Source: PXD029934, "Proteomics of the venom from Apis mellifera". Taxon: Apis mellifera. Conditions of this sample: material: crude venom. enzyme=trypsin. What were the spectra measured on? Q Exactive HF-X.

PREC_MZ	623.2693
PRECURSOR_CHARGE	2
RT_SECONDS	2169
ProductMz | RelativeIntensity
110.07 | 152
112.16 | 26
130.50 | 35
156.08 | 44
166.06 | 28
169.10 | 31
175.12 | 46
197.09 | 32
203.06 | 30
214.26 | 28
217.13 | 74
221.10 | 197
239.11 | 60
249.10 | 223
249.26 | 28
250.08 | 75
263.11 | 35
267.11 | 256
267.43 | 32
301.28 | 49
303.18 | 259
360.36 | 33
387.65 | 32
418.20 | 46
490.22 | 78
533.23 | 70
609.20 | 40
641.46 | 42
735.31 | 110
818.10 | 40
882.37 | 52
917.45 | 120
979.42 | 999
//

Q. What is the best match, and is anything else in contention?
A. EHPFW[Oxidation]DDQR, probability 90%

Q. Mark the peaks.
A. y1 +R (175.12) | y2 +Q (303.18) | y3 +D (418.20) | y4 +D (533.23) | y5 +W[Oxidation] (735.31) | y6 +F (882.37) | y7 +P (979.42) | y7^2+ (490.22) | b2 +EH (267.11) | b2-H2O (249.10) | a2 (239.11) | imm(H) (110.07)

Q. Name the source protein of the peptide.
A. Hyaluronidase (Q08169), residues 172 to 180 (shared; other genes: 1).